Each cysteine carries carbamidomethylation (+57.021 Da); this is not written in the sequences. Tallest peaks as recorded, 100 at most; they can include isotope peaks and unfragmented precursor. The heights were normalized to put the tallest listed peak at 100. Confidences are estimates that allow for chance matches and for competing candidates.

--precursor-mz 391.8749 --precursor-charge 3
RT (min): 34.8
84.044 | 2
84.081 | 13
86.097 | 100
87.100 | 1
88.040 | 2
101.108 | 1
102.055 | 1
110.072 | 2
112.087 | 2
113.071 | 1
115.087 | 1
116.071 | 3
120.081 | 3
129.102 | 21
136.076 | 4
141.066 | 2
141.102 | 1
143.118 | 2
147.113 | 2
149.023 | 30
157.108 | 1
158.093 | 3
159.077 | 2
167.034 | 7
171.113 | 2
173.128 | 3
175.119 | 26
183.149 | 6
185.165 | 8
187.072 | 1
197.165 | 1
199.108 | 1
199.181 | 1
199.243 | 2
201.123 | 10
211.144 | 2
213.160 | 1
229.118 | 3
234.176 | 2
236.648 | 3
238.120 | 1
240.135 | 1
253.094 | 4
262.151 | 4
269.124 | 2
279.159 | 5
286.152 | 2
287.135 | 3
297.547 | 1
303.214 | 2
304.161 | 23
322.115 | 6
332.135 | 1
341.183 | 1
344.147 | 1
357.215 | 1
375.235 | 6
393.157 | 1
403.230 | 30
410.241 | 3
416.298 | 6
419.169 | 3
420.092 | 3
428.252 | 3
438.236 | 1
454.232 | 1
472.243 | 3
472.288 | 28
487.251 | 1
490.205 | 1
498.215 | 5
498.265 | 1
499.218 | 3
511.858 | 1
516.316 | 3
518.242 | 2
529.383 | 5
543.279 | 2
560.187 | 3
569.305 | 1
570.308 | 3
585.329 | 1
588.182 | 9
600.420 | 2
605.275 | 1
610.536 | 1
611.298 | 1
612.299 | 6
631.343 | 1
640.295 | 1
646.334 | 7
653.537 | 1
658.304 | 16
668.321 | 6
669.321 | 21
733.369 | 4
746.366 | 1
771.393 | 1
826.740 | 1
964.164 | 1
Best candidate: GEKLDDLVER
Conf.: 0.99
Elemental formula: C49H84N14O19 | Calculated monoisotopic mass: 1172.6037 Da | Cleavages seen: 7 of 9 | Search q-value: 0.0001 | Source protein: Putative snare protein ykt6 (G4VBI3) | Location: 164-173 | Taxon: Schistosoma mansoni | Neutral mass: 1172.603 Da
Fragment ions: 84.044 Imm-E-H2O, 84.081 Imm-K-NH3, 86.097 Imm-L/I, 87.100 Imm-L/I iso1, 88.040 Imm-D, 101.108 Imm-K, 102.055 Imm-E, 112.087 Imm-R-NH3, 157.108 y1-H2O, 158.093 y1-NH3, 159.077 a2, 175.119 y1, 185.165 int(LV-CO), 187.072 b2, 201.123 int(LD-CO), 213.160 int(LV), 229.118 int(LD), 286.152 y2-H2O, 287.135 y2-NH3, 304.161 y2, 344.147 int(LDD), 357.215 int(KLD), 403.230 y3, 410.241 b4-H2O, 428.252 b4, 472.243 int(KLDD), 516.316 y4, 543.279 b5, 631.343 y5, 640.295 b6-H2O, 658.304 b6, 746.366 y6, 771.393 b7

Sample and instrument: The sample under study is from Schistosoma mansoni. Digestion: trypsin.